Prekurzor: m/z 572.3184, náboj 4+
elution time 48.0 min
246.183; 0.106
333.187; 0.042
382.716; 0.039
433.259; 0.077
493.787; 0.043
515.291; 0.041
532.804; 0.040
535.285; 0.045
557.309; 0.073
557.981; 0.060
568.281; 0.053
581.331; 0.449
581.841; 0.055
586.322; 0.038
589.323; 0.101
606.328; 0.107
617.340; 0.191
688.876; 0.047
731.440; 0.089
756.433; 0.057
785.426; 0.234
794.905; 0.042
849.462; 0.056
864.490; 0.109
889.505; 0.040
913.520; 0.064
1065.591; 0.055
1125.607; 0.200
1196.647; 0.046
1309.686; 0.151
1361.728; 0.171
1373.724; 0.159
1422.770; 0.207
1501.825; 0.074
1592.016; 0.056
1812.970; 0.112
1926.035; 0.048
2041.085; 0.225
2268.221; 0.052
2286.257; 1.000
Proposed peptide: RYLPSPAKPDPSIFKDLDVK - 99%
Chemical formula: C106H168N26O30; Precursor mass error: +1.1 ppm; Matched intensity: 80%; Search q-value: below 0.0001; Precursor neutral mass: 2285.244 Da; Order not fixed by the main ion series: Y2-L3, P6-A7, P9-D10, F14-K15, V19-K20
Explained peaks:
2286.257 parent
581.331 y10++
785.426 b7
2041.085 b18
1422.770 b13
1125.607 b10
617.340 b5
1373.724 y12
1309.686 b12
1812.970 b16
864.490 y7
606.328 int. PAKPDP
246.183 y2
589.323 y5
433.259 b3
1501.825 y13
557.309 y15+++
913.520 b8
849.462 b15++
1065.591 y19++
1926.035 b17
532.804 y9++
586.322 y16+++

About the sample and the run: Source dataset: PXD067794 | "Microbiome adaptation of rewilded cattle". The specimen is from Bos taurus. Sample conditions: material: feces; setting: rewilded free-ranging herd, forest and coastal foraging; extract: microbial cell protein, in-gel tryptic digest. Protease: trypsin. The instrument used was timsTOF Pro.